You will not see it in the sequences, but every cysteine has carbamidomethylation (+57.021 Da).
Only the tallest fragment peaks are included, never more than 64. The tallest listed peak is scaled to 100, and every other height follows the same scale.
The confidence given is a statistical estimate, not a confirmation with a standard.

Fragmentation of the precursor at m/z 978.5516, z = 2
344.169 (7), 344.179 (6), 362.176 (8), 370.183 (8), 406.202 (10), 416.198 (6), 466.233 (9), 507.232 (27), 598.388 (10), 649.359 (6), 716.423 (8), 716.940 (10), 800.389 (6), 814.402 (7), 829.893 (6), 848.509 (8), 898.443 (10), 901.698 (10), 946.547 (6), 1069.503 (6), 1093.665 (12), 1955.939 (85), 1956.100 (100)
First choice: M(ox)LTYPQIDPVALAIGPLK
Certainty: 60%
Neutral mass: 1955.089 Da
Assignments: 344.169 [b3-18]; 362.176 [b3]; 507.232 [b4-18]; 598.388 [y6]; 716.423 [y14^2]; 946.547 [precursor-64^2]; 1093.665 [y11]

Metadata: Septimatrevirus and Pbunavirus phages were isolated and characterized for host range against carbapenem-resistant Pseudomonas aeruginosa, cytotoxicity and cocktail stability. Proteomics was used to characterize a purified phage preparation (virion proteins); a single run is deposited. Peptides were produced with trypsin as the protease. Note that the instrument was timsTOF HT.